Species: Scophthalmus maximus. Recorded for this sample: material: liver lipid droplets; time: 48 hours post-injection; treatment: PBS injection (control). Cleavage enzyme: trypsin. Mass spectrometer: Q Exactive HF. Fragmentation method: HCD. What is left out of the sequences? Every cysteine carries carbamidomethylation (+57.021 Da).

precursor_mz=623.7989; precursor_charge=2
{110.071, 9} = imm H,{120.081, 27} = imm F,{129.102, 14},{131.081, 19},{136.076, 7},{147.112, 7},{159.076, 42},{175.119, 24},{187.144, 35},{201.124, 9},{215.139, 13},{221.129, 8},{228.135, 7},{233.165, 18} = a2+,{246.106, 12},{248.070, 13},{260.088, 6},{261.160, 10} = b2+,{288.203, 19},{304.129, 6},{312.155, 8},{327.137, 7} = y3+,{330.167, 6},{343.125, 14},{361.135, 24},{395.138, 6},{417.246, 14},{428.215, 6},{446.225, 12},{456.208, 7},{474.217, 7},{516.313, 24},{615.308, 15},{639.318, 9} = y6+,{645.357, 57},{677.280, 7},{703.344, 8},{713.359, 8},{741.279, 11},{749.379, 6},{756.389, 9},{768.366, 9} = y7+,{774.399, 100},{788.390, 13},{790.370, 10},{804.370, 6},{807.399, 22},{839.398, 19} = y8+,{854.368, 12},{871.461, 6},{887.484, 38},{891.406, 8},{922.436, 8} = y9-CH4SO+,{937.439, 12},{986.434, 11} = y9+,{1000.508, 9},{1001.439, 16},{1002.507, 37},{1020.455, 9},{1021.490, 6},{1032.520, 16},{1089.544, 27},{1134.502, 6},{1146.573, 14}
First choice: LFM(+15.99)AEALQGHN, probability 99%
Modifications: oxidation on M3
Chemical formula: C54H83N15O17S
Intensity explained: 13%
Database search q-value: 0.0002
Measured neutral mass: 1245.583 Da
Residues whose order the peaks leave open: L1-F2, A6-Q8, G9-N11